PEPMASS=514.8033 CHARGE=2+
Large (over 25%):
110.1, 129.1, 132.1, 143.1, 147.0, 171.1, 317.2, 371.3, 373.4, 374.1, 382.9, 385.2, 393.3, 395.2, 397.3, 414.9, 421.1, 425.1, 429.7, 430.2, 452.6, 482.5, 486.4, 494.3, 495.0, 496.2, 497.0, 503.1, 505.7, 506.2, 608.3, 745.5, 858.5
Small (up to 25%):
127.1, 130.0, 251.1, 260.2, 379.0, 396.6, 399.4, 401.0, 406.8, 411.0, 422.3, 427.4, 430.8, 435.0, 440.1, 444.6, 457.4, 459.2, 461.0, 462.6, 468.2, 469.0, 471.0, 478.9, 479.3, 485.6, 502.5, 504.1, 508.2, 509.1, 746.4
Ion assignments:
110.1,imm H
129.1,y1-H2O
143.1,a2
147.0,y1
171.1,b2
260.2,y2
373.4,y6 2+
385.2,b7 2+
397.3,y3
421.1,b4
429.7,y7 2+
479.3,y8 2+
494.3,y4
505.7,parent-H2O 2+
608.3,y5
745.5,y6
746.4,y6 isotope
858.5,y7
Top candidate: AVLHNPHLK, 0.99
Modified residues: none | Mass error: -0.6 ppm | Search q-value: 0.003 | From protein: NACHT, LRR and PYD domains-containing protein 9 (NLRP9, Q7RTR0) | Precursor neutral mass: 1027.592 Da | Residues whose order the peaks leave open: none

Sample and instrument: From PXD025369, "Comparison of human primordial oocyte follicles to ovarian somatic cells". Organism(s): Homo sapiens. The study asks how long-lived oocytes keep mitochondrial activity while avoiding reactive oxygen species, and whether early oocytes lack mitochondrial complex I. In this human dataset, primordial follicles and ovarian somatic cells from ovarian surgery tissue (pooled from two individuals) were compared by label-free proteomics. Recorded for this sample: clinical group: ovarian surgery patients. enzyme=trypsin. The measurements used Orbitrap Eclipse as the mass spectrometer and HCD for fragmentation. Low-resolution MS/MS; allow 0.5 m/z on fragment masses.